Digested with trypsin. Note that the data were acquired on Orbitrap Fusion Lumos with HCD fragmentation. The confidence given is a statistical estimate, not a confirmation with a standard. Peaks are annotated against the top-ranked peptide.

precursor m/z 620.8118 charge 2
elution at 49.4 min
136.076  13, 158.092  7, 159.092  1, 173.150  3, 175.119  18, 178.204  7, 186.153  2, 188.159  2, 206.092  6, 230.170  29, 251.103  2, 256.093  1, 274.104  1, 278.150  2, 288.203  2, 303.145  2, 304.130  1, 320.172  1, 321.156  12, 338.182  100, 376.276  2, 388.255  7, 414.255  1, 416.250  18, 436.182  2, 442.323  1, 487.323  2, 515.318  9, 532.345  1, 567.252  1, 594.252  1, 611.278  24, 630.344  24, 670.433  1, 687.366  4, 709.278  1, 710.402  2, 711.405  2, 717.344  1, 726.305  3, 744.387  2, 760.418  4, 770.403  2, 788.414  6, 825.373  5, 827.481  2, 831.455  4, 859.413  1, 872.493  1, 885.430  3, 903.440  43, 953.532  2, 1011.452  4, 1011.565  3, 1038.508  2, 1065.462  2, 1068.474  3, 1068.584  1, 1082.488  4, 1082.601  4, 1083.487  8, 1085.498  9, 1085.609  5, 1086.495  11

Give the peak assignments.
y1 +R	175.119
y2 +Y	338.182
y5 +GTD	611.278
y6 +D	726.305
y7 +V	825.373
b1 +(tmt)-W	416.250
b2 +V	515.318
b3 +D	630.344
b4 +G	687.366
b5 +T	788.414
b6 +D	903.440
y1-NH3	158.092
y2-H2O	320.172
y2-NH3	321.156
y3-NH3	436.182
y5-NH3	594.252
y6-NH3	709.278
b5-H2O	770.403
b6-H2O	885.430
a1	388.255
a2	487.323
a5	760.418
int. DGT-H2O	256.093
int. DGT	274.104
Y immonium	136.076
W immonium	159.092
cleaved tag	230.170

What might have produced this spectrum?
(tmt)-WVDGTDYR
ID confidence: near certain

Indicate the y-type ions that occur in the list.
y1, y2, y5, y6 and y7.